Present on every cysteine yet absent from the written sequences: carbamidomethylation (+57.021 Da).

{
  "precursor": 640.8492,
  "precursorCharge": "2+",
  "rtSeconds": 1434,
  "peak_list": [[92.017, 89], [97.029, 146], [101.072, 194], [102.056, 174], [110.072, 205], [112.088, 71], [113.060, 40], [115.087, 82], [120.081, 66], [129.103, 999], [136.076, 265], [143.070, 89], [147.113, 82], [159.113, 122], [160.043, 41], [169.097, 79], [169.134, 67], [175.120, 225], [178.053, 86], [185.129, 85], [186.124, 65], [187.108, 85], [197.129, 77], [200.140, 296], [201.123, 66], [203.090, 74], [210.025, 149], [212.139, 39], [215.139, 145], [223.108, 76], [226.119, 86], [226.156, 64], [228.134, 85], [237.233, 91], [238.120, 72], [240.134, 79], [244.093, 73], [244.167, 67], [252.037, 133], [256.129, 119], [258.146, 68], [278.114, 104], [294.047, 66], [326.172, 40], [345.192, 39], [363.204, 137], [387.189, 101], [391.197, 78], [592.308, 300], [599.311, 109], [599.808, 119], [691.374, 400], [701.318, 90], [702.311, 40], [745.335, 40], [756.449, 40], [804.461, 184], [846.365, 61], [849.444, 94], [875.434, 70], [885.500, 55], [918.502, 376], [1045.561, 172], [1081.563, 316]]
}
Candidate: AKYNLVTSQTR
Estimated probability: 99%
PTMs: none | Monoisotopic mass: 1279.6884 Da | Explained intensity: 35% | Backbone bonds with an ion: 6 of 10 | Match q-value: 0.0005 | Order not shown by the fragments: A1-K2, T7-T10
Peak assignments:
691.37  y6
918.50  y8
1081.56  y9
592.31  y5
200.14  b2
136.08  Y immonium
175.12  y1
101.07  Q immonium
804.46  y7
363.20  b3
391.20  YNL internal
112.09  R-NH3 immonium
345.19  b3-H2O

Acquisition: The sample was digested using trypsin. Mass spectrometer Q Exactive HF, fragmentation HCD.